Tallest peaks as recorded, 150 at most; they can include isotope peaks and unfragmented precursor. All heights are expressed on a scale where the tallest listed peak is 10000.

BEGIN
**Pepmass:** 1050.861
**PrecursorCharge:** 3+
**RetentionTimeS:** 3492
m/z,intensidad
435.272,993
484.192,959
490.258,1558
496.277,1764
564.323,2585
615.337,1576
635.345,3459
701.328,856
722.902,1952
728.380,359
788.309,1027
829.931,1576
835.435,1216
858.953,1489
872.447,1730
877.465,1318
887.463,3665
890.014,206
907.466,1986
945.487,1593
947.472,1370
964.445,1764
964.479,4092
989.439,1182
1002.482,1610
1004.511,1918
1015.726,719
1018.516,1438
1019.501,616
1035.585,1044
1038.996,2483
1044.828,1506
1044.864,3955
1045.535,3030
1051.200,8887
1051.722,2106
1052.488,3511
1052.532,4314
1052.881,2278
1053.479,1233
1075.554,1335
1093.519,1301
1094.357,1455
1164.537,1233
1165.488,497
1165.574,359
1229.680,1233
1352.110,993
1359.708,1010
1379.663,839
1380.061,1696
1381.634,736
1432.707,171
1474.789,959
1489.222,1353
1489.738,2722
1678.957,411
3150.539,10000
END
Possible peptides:
1) FVKDPQTEGIIMIGEIGGTAEEEAAEFIR - fairly confident, 90%
Share of listed intensity explained: 28%
Backbone bonds with an ion: 14 of 28
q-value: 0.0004
Source protein: Succinate--CoA ligase [ADP-forming] subunit alpha, mitochondrial (CHLRE_03g193850v5, A8IWJ8)
Explained peaks: 435.272 [y3], 490.258 [b4], 564.323 [y4], 635.345 [y5], 728.380 [b13-17(2+)], 829.931 [b15(2+)], 835.435 [y7], 877.465 [b16-18(2+)], 945.487 [b8], 964.479 [y8], 1002.482 [b9], 1018.516 [y19(2+)], 1044.864 [prec-18(3+)], 1093.519 [y9], 1164.537 [y10], 1359.708 [b12], 1379.663 [y13]

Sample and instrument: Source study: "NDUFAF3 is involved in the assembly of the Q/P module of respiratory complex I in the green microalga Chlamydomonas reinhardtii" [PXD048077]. Taxon: Chlamydomonas reinhardtii. Experimental condition: material: purified mitochondria; extract: immunoprecipitation eluate. Digestion was done with trypsin. Instrument for these spectra: Q Exactive.